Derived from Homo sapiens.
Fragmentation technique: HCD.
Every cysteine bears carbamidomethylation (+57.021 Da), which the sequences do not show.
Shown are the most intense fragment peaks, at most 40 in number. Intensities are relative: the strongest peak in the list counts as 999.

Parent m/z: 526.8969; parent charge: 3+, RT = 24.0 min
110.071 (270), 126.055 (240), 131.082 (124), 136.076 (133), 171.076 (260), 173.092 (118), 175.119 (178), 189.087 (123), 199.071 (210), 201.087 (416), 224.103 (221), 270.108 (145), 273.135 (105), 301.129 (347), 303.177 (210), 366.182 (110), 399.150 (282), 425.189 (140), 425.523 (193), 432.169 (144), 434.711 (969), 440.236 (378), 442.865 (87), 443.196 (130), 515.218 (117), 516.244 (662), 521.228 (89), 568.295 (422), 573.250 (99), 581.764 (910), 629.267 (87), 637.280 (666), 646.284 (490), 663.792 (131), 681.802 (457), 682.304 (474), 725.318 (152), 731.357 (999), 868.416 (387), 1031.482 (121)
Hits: {"Q(+0.98)SAEMYHYQHQR": "99%"}
Elemental formula: C67H95N21O22S
Mass error: +0.5 ppm
Share of listed intensity explained: 85%
Source protein: Neural proliferation differentiation and control protein 1 (NPDC1, Q9NQX5)
Protein positions: 244-255
Organism: Homo sapiens
Observed mass: 1577.669 Da
Interpreted peaks: 175.119 y1 | 303.177 y2 | 440.236 y3 | 568.295 y4 | 731.357 y5 | 366.182 y5(2+) | 868.416 y6 | 434.711 y6(2+) | 1031.482 y7 | 516.244 y7(2+) | 581.764 y8(2+) | 646.284 y9(2+) | 681.802 y10(2+) | 725.318 y11(2+) | 573.250 y8-NH3(2+) | 637.280 y9-H2O(2+) | 199.071 b2-H2O | 270.108 b3-H2O | 399.150 b4-H2O | 189.087 a2 | 173.092 internal AE-CO | 201.087 internal AE | 273.135 internal YH-CO | 301.129 internal YH | 432.169 internal MYH | 110.071 immonium H | 136.076 immonium Y | 682.304 y10(2+) 13C